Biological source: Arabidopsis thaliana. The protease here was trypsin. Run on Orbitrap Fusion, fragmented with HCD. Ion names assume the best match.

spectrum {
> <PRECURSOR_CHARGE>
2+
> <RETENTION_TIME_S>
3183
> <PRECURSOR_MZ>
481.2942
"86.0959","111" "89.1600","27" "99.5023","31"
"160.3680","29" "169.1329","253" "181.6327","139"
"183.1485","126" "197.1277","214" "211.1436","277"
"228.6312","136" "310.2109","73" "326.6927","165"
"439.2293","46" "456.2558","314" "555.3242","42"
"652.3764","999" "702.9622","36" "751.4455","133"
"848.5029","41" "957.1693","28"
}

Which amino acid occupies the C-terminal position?
R, arginine.

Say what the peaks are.
456.2558	y4
228.6312	y4++
555.3242	y5
652.3764	y6
326.6927	y6++
751.4455	y7
848.5029	y8
211.1436	b2
310.2109	b3
439.2293	y4-NH3
183.1485	a2
169.1329	int. PV-CO
197.1277	int. PV
86.0959	immonium L/I

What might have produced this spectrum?
IPVPVPPSR 99%

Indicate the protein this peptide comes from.
Glutamate decarboxylase (AT9943_LOCUS11328, A0A7G2ER20), residues 371 to 379 (not unique: other genes encoding it, 3).